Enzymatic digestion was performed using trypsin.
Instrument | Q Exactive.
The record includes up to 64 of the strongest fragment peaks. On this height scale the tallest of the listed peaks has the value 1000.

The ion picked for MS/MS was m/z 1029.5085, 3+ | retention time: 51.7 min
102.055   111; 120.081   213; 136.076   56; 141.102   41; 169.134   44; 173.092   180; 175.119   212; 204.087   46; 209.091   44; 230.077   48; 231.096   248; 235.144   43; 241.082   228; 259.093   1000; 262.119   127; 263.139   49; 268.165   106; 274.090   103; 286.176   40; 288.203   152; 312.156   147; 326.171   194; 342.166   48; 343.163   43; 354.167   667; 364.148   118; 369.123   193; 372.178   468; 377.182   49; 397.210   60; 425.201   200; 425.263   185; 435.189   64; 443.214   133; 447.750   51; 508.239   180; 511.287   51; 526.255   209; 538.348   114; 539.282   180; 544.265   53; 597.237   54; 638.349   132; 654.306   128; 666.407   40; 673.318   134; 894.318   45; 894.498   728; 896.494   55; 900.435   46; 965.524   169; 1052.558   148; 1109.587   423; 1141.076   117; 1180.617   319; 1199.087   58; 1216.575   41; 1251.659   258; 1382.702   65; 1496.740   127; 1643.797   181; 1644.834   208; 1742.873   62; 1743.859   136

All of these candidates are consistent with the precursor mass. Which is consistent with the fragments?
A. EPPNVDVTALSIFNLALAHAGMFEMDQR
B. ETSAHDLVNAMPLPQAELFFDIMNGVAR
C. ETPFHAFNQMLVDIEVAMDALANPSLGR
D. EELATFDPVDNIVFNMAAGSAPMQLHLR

D, namely EELATFDPVDNIVFNMAAGSAPMQLHLR. Matches among the b and y ions: 1 for A, 2 for B, 4 for C and 21 for D.

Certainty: 99%
Fragment matches:
- b2, 259.093
- y7, 894.498
- b3-H2O, 354.167
- b3, 372.178
- y10, 1109.587
- y11, 1180.617
- y12, 1251.659
- a2, 231.096
- b2-H2O, 241.082
- F immonium, 120.081
- y1, 175.119
- b5-H2O, 526.255
- b4-H2O, 425.201
- y3, 425.263
- y15, 1643.797
- int(PVDNI), 539.282
- int(AT), 173.092
- y8, 965.524
- y2, 288.203
- y9, 1052.558
- int(DPV), 312.156
- b6-H2O, 673.318
- b4, 443.214
- int(PVDNIV), 638.349
- y14, 1496.740
- int(FN), 262.119
- int(TFD), 364.148
- y21 2+, 1141.076
- y4, 538.348
- a1, 102.055
- int(LAT-H2O), 268.165
- y13, 1382.702
- int(ATFD), 435.189
- y16, 1742.873
- b5, 544.265
- y7 2+, 447.750
- int(DN), 230.077
- int(DNI), 343.163
- y5, 666.407
- int(LAT), 286.176